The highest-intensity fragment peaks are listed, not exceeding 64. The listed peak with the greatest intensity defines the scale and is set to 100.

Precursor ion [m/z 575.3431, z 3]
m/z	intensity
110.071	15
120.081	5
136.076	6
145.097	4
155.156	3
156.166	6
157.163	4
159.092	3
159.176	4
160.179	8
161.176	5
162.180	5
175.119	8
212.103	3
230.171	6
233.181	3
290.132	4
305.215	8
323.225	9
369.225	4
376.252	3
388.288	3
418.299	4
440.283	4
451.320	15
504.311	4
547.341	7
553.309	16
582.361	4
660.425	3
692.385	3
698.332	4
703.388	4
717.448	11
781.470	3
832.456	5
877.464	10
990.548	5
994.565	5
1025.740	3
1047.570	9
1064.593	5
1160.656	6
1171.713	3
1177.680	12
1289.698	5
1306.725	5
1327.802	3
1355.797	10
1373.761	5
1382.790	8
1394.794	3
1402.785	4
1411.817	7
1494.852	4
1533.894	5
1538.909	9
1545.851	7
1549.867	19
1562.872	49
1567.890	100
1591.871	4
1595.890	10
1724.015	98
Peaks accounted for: [(175.119, "y1"), (305.215, "cleaved tag"), (369.225, "y3"), (418.299, "b1"), (547.341, "b2"), (553.309, "y5"), (660.425, "b3"), (692.385, "y6-NH3"), (717.448, "b4"), (877.464, "y8-NH3"), (990.548, "y9-NH3"), (1047.570, "y10-NH3"), (1064.593, "y10"), (1160.656, "y11-NH3"), (1171.713, "b8"), (1177.680, "y11"), (1289.698, "y12-NH3"), (1306.725, "y12"), (1327.802, "a10"), (1355.797, "b10"), (1724.015, "prec")]
Rank 1: [TMTpro]-LELGLGQRPSPPR
Est. probability: 99%
Could also be: none found
Mass error: +0.5 ppm | Share of listed intensity explained: 38% | Protein match: RING finger protein 112 (Rnf112, O70418) | Residues: 40-52 | Taxon: Rattus norvegicus

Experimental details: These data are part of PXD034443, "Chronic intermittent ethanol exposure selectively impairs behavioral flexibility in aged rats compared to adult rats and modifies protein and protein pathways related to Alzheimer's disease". The sample was obtained from Rattus norvegicus. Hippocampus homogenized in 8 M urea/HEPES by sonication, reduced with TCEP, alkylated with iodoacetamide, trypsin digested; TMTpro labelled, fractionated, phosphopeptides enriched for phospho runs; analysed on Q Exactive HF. Experimental condition: material: hippocampus; time: young adult (8 weeks old at start); tmt mix: ethanol gavage and water gavage rats; fraction: 11. Enzymatic digestion was performed using trypsin. Data acquired on Q Exactive HF.